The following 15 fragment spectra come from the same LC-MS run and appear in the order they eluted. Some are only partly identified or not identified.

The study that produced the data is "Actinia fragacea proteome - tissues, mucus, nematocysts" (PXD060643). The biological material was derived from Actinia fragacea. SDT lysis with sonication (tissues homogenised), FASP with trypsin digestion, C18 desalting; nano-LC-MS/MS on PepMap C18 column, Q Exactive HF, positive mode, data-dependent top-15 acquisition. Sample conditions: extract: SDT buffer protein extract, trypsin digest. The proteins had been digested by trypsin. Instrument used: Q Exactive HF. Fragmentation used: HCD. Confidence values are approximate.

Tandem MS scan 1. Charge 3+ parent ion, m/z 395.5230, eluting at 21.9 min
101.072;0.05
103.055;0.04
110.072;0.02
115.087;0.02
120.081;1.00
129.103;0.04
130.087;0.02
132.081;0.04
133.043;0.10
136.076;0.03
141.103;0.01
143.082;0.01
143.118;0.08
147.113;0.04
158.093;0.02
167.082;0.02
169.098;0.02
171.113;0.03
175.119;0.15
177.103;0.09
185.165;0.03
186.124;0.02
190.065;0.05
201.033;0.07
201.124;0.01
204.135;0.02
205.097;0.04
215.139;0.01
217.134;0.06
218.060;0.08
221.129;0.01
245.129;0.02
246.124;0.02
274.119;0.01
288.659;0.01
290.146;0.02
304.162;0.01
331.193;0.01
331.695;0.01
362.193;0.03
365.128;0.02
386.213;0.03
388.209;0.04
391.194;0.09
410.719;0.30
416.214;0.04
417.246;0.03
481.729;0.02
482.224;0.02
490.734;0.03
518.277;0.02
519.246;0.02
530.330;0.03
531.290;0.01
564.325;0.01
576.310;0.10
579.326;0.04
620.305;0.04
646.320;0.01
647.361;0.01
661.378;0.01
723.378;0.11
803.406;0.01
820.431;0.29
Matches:
1) FGC(cam)PFK(cam)TDR (likely)
Labelled peaks:
ion	m/z
immonium F	120.081
immonium C(cam)	133.043
y1-NH3	158.093
y1	175.119
a2	177.103
internal GC(cam)-CO	190.065
b2	205.097
internal PF-CO	217.134
internal GC(cam)	218.060
internal PF	245.129
y4++	288.659
y2	290.146
y5++	362.193
b3	365.128
y3	391.194
y6++	410.719
y7-H2O++	481.729
y7-NH3++	482.224
y7++	490.734
y8++	519.246
internal PFK(cam)T	531.290
y4	576.310
internal PFK(cam)TD	646.320
y5	723.378
y6-NH3	803.406
y6	820.431

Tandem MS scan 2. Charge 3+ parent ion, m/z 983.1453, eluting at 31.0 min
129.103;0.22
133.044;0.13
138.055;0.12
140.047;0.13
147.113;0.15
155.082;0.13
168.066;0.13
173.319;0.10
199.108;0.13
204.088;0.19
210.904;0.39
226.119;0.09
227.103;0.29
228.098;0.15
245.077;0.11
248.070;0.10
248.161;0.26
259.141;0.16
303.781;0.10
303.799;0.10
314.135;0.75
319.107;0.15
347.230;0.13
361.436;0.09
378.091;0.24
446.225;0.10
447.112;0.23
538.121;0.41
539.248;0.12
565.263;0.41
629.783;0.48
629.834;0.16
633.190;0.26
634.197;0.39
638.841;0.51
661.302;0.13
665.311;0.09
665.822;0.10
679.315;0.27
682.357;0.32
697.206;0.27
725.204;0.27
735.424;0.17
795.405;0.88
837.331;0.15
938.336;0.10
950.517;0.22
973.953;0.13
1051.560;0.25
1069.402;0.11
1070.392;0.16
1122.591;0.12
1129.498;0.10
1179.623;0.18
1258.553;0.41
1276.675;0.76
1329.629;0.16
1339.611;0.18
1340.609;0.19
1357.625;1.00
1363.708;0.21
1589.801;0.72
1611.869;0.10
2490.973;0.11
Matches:
1) DKHSASTSSIDEVPESPGATSQSTTVVTK as its M+1 isotope (near certain)
Intensity explained: 64%
Labelled peaks:
ion	m/z
y1-H2O	129.103
y1	147.113
internal PG	155.082
b2-H2O	226.119
b2-NH3	227.103
internal DE	245.077
y2	248.161
internal PES	314.135
y3	347.230
internal PESPGA	539.248
b11++	565.263
b12++	629.783
y13-H2O++	629.834
y13++	638.841
b13++	679.315
y14++	682.357
y7	735.424
y16++	795.405
y9	950.517
y10	1051.560
y11	1122.591
y12	1179.623
b12	1258.553
y13	1276.675
a13	1329.629
b13-H2O	1339.611
b13-NH3	1340.609
b13	1357.625
y14	1363.708
y16	1589.801

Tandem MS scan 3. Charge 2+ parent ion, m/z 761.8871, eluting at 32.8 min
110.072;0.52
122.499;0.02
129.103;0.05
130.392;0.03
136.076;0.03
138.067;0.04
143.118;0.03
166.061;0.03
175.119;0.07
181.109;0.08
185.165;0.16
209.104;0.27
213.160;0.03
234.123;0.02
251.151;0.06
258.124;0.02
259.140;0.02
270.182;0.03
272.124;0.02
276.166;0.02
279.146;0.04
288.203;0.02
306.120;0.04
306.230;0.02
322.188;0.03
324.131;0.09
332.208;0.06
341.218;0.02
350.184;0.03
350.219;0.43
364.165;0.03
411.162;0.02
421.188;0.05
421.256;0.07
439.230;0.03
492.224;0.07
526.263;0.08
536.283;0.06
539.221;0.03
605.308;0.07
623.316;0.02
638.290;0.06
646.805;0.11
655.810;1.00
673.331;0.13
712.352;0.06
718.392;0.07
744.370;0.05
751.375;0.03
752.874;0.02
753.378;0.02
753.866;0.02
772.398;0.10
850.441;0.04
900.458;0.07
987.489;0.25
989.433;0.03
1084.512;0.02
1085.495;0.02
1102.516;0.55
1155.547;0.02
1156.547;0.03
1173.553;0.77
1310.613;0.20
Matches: no reliable match

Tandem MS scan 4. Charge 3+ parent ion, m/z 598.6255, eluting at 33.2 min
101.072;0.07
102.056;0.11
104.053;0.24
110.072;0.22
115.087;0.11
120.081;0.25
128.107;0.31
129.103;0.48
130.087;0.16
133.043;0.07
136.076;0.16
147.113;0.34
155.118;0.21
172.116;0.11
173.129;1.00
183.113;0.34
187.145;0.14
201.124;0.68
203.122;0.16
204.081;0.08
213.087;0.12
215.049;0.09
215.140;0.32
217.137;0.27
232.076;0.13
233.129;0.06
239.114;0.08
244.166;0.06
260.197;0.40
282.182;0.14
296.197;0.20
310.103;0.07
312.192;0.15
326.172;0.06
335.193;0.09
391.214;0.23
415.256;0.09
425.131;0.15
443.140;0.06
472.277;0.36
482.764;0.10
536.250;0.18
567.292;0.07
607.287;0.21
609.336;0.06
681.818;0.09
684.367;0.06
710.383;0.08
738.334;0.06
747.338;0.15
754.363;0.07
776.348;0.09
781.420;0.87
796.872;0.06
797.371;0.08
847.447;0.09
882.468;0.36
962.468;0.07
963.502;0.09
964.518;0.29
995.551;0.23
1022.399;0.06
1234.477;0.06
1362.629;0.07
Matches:
1) VTVMDDGLDHTHPDLK as its M+1 isotope (near certain)
Intensity explained: 44%
Labelled peaks:
ion	m/z
immonium M	104.053
immonium H	110.072
y1-H2O	129.103
y1-NH3	130.087
y1	147.113
a2	173.129
b2-H2O	183.113
b2	201.124
y2	260.197
b3-H2O	282.182
internal PDL	326.172
y4	472.277
y5	609.336
y12++	681.818
y6	710.383
y13-H2O++	738.334
y13++	747.338
y14++	796.872
y14++ M+1	797.371
y7	847.447
y8	962.468
y12	1362.629

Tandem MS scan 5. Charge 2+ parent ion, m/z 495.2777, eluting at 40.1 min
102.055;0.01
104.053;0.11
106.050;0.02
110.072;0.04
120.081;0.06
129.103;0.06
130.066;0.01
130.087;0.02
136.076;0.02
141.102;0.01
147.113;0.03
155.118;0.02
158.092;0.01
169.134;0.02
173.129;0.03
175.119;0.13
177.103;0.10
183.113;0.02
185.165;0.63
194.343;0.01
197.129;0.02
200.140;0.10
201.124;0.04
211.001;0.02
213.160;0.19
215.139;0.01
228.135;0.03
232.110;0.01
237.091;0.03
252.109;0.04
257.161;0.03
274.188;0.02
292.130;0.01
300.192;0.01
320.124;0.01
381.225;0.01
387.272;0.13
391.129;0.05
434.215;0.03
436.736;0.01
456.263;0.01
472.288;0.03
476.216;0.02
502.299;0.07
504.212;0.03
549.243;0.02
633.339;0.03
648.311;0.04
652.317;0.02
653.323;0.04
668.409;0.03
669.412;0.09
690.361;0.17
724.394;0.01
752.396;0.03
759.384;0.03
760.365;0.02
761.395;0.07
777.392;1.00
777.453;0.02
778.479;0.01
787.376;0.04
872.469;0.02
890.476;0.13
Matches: not identified

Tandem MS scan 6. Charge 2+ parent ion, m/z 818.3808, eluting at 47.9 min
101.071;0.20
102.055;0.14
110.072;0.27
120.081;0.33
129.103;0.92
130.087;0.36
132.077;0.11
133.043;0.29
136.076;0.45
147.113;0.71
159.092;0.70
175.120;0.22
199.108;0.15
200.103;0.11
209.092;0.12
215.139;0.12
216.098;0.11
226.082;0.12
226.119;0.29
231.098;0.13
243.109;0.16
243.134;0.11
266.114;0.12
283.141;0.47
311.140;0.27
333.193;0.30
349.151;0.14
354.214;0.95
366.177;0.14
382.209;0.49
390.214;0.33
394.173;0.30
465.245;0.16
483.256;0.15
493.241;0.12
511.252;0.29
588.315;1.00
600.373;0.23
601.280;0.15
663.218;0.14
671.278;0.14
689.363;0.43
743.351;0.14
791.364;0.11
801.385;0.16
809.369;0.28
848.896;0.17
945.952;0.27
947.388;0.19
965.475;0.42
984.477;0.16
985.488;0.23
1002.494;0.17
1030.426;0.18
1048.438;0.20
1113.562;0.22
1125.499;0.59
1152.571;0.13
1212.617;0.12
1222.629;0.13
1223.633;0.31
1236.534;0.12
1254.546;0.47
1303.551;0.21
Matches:
1) KN(-nh3)GVEC(cam)FETPTGWK (likely)
Labelled peaks:
ion	m/z
immonium E	102.055
immonium F	120.081
y1-H2O	129.103
y1-NH3	130.087
immonium C(cam)	133.043
y1	147.113
immonium W	159.092
internal TP	199.108
b2-NH3	209.092
b2	226.119
internal ET	231.098
b3-NH3	266.114
b3	283.141
y2	333.193
a4	354.214
b4	382.209
y3	390.214
a5	483.256
b5-H2O	493.241
b5	511.252
y5	588.315
b6	671.278
y6	689.363
y7-NH3	801.385
parent-H2O++	809.369
b8	947.388
y8	965.475
b9-H2O	1030.426
b9	1048.438
y9	1125.499
y10-H2O	1236.534
y10	1254.546

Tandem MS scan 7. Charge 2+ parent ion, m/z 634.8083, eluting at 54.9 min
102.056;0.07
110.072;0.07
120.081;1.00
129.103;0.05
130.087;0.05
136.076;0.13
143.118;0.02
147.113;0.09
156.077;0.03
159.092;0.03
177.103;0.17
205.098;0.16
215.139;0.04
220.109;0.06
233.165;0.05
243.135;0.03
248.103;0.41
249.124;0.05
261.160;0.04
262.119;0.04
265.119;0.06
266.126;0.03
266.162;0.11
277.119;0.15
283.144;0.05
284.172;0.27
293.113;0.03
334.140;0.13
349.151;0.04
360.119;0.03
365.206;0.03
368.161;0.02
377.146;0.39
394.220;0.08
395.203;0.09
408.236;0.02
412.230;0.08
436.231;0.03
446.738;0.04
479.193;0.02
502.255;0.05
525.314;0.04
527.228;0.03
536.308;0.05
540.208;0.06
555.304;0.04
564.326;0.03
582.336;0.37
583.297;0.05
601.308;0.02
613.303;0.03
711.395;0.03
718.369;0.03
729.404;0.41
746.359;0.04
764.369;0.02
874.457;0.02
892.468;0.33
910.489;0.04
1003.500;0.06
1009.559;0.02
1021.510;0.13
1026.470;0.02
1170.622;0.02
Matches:
1) (carb)-GFEYFGIQHK (very likely)
Precursor error: +2.7 ppm
Intensity explained: 84%
Labelled peaks:
ion	m/z
immonium E	102.056
immonium H	110.072
immonium F	120.081
y1-H2O	129.103
y1-NH3	130.087
immonium Y	136.076
y1	147.113
internal FG-CO	177.103
internal FG	205.098
a2	220.109
b2	248.103
internal FE-CO	249.124
internal EY-CO	265.119
internal QH	266.126
y2-H2O	266.162
internal FE	277.119
y2	284.172
internal EY	293.113
a3	349.151
y6++	365.206
internal YFG	368.161
b3	377.146
y3-H2O	394.220
y3-NH3	395.203
y3	412.230
internal GIQH	436.231
y7++	446.738
y8-H2O++	502.255
y4	525.314
b4	540.208
y5	582.336
y6	729.404
y7	892.468
y8-H2O	1003.500
y8	1021.510

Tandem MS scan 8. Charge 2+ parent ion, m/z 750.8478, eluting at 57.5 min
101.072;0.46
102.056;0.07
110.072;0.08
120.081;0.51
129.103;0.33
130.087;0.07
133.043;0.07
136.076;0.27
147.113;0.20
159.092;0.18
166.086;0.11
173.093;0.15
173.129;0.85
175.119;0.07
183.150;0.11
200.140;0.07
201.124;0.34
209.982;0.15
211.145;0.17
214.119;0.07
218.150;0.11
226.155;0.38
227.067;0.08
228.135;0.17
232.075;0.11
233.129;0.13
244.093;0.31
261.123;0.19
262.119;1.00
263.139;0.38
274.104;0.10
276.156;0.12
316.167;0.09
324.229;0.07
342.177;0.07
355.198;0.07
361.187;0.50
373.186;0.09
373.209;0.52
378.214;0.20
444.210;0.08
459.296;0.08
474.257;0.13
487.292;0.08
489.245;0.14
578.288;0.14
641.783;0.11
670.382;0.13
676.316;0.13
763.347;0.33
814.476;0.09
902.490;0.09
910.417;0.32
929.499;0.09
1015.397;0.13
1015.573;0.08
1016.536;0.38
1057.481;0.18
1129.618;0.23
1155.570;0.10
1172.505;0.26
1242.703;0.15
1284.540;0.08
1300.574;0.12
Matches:
1) SLQDFFSSDTPKE (near certain)
Precursor error: +2.0 ppm
Intensity explained: 36%
Labelled peaks:
ion	m/z
immonium Q	101.072
immonium E	102.056
immonium F	120.081
a2	173.129
b2	201.124
y2	276.156
y3-H2O	355.198
y3	373.209
b4	444.210
y4	474.257
y11-H2O++	641.783
y6	676.316
y7	763.347
y8	910.417
y9	1057.481
y10	1172.505
y11	1300.574

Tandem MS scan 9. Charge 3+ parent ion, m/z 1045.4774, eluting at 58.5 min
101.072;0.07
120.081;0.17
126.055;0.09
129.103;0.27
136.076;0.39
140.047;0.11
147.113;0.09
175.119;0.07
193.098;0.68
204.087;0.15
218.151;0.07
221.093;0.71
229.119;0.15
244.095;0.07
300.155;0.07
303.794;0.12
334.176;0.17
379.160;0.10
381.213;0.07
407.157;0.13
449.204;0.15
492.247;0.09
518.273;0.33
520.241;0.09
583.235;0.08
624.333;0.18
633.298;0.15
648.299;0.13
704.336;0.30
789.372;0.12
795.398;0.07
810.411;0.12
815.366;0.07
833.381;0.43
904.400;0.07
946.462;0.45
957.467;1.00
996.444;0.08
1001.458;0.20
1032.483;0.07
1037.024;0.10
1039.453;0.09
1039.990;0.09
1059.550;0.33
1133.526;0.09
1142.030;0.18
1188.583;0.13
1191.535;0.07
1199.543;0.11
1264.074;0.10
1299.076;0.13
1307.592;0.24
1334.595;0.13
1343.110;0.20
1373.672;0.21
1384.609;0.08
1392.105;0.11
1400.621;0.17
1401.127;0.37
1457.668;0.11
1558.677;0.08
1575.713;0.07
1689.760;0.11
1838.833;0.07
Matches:
1) GYIDASEDGFNKFNSDGQELIEADHYAK as its M+1 isotope (near certain)
Intensity explained: 70%
Labelled peaks:
ion	m/z
immonium Q	101.072
immonium F	120.081
y1-H2O	129.103
immonium Y	136.076
y1	147.113
a2	193.098
y2	218.151
b2	221.093
internal ID	229.119
internal IDA	300.155
b3	334.176
y3	381.213
b4	449.204
a5	492.247
y4	518.273
b5	520.241
y5	633.298
y6	704.336
y7-H2O	815.366
y7	833.381
y8	946.462
parent-NH3+++	1039.453
y18++	1039.990
y9	1059.550
y20-NH3++	1133.526
y20++	1142.030
y10	1188.583
y21++	1199.543
y22++	1264.074
y23-NH3++	1299.076
y23++	1307.592
y24-NH3++	1334.595
y24++	1343.110
y12	1373.672
y25-NH3++	1392.105
y25++	1400.621
y25++ M+1	1401.127
b14	1558.677
y14	1575.713
y15	1689.760

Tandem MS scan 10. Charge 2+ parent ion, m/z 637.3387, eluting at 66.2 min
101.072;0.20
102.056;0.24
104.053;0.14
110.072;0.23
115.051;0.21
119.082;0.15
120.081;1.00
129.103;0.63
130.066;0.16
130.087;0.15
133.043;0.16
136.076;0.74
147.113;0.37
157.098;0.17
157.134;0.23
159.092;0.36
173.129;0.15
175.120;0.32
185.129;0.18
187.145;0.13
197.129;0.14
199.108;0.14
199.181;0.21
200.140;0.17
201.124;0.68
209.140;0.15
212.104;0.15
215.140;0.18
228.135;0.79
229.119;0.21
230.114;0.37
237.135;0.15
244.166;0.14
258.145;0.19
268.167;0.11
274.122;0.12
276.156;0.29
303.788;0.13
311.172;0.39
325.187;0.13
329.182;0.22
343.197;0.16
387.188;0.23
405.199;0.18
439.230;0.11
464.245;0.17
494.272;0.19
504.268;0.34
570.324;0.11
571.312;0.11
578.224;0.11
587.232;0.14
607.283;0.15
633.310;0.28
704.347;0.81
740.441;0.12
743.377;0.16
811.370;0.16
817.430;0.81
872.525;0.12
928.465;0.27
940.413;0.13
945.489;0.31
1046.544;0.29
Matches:
1) (carb)-ALTQLAEVEEK (very likely)
Precursor error: +5.3 ppm
Intensity explained: 63%
Labelled peaks:
ion	m/z
immonium Q	101.072
immonium E	102.056
b1	115.051
y1-H2O	129.103
y1-NH3	130.087
y1	147.113
internal LA-CO	157.134
internal LA	185.129
internal LT-CO	187.145
internal LT-H2O	197.129
a2	200.140
internal EV-CO	201.124
internal TQ-H2O	212.104
internal LT	215.140
b2	228.135
internal EV	229.119
internal TQ	230.114
y2-H2O	258.145
y2	276.156
b3-H2O	311.172
internal LTQ-H2O	325.187
b3	329.182
internal LTQ	343.197
y3-H2O	387.188
y3	405.199
b4-H2O	439.230
y8-H2O++	464.245
y4	504.268
b5	570.324
y10-H2O++	571.312
y5	633.310
y6	704.347
y7	817.430
y8-NH3	928.465
y8	945.489
y9	1046.544

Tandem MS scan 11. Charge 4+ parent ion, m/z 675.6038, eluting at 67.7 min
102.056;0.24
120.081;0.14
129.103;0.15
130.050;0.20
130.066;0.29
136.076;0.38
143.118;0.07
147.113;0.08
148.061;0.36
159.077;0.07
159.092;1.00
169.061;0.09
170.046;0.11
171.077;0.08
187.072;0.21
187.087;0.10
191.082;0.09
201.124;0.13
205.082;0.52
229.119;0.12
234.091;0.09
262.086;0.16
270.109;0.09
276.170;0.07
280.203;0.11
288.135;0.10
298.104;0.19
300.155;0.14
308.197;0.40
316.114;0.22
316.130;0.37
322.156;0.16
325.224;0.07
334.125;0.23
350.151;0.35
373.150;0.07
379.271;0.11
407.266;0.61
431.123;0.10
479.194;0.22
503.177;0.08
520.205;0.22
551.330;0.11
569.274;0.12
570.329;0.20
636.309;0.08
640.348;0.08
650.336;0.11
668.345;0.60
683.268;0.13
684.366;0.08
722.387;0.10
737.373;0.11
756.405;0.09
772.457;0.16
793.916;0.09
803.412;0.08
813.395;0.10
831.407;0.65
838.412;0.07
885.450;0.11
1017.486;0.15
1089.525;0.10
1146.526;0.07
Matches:
1) KQLQGELEDALEDIQVKEEELNK as its M+1 isotope (long shot)
Labelled peaks:
ion	m/z
immonium E	102.056
y1-H2O	129.103
y1	147.113
b6	684.366
y12++	737.373
y13++	793.916

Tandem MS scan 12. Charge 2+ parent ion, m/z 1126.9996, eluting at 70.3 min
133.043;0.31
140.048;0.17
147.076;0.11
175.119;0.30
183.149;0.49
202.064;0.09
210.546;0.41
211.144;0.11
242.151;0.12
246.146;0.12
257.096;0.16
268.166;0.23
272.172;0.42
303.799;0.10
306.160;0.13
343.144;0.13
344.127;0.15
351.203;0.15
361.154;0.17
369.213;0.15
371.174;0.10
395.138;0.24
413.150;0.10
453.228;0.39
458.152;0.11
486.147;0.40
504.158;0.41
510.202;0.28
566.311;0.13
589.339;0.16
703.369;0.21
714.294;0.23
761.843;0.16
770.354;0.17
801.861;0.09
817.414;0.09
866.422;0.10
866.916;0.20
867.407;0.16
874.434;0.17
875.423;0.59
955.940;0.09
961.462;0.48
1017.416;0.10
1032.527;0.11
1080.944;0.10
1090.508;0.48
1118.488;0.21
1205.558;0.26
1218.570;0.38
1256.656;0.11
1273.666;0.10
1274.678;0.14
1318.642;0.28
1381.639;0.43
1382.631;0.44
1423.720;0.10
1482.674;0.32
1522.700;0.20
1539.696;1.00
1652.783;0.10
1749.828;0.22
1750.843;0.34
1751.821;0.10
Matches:
1) C(pyrocam)LSC(cam)PLGTYQESGNHLFMR (likely)
Labelled peaks:
ion	m/z
immonium C(cam)	133.043
y1	175.119
internal PL-CO	183.149
internal PL	211.144
b2	257.096
internal PLG	268.166
y2	306.160
internal LSC(cam)-H2O	343.144
b3	344.127
internal LSC(cam)	361.154
internal PLGT	369.213
internal C(cam)PL	371.174
y3	453.228
b4-H2O	486.147
b4	504.158
y4	566.311
y5	703.369
b6	714.294
y13-NH3++	761.843
y13++	770.354
y6	817.414
y15-H2O++	866.422
y15-NH3++	866.916
y7	874.434
y15++	875.423
y8	961.462
b9-H2O	1017.416
y9	1090.508
parent-NH3++	1118.488
y10	1218.570
y11	1381.639
y11 M+1	1382.631
y12	1482.674
y13	1539.696
y14	1652.783
y15	1749.828
y15 M+1	1750.843

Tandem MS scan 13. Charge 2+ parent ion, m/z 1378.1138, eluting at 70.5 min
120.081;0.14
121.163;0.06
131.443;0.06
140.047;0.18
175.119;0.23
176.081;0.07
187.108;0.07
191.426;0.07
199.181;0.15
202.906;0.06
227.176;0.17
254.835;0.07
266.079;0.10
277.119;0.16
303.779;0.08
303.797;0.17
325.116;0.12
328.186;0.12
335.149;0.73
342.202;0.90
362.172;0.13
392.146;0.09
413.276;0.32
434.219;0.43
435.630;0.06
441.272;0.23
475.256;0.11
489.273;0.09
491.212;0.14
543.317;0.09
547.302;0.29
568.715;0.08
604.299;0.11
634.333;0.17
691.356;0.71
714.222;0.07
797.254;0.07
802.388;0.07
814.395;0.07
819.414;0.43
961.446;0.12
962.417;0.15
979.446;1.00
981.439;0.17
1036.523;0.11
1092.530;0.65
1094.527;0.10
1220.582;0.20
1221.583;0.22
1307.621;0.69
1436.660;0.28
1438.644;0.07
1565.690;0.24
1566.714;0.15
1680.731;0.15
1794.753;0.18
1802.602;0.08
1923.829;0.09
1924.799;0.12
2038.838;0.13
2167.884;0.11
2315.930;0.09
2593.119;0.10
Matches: unassigned

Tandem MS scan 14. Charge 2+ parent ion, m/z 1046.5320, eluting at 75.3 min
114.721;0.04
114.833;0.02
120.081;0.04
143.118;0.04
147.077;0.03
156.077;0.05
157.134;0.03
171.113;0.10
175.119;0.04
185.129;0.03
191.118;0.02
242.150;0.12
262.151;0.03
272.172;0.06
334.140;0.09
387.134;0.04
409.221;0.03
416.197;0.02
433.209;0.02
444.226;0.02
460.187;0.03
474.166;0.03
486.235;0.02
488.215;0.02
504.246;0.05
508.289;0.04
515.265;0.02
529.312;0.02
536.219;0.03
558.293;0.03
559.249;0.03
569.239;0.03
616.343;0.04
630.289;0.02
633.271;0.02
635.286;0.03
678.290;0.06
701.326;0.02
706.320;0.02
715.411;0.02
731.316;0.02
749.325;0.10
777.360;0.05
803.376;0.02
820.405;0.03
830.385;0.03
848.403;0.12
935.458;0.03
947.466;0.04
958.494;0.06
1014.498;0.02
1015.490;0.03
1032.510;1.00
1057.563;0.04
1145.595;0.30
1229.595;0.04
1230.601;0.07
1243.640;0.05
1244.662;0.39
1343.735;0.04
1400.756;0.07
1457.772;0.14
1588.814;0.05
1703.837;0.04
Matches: no reliable match

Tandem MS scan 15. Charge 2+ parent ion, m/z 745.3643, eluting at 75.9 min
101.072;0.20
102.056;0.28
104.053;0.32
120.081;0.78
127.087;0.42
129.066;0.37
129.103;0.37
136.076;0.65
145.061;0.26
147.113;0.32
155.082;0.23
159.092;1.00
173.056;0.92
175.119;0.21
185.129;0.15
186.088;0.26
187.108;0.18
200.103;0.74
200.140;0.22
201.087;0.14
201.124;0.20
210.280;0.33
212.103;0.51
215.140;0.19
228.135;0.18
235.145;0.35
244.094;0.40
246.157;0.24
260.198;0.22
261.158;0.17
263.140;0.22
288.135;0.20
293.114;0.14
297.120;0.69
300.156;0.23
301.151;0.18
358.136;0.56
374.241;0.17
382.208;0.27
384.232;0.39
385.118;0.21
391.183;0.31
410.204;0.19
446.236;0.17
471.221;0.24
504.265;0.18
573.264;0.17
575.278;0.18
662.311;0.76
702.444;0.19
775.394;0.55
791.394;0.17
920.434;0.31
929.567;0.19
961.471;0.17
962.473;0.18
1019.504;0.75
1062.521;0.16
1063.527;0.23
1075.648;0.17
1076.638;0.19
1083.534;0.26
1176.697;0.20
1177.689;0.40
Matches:
1) (carb)-EANIVETWIDEK (very likely)
Precursor error: +3.0 ppm
Intensity explained: 30%
Labelled peaks:
ion	m/z
immonium E	102.056
y1-H2O	129.103
a1	145.061
y1	147.113
immonium W	159.092
b1	173.056
b2	244.094
b3	358.136
y3	391.183
b4	471.221
y4	504.265
y6	791.394
y7	920.434
y8	1019.504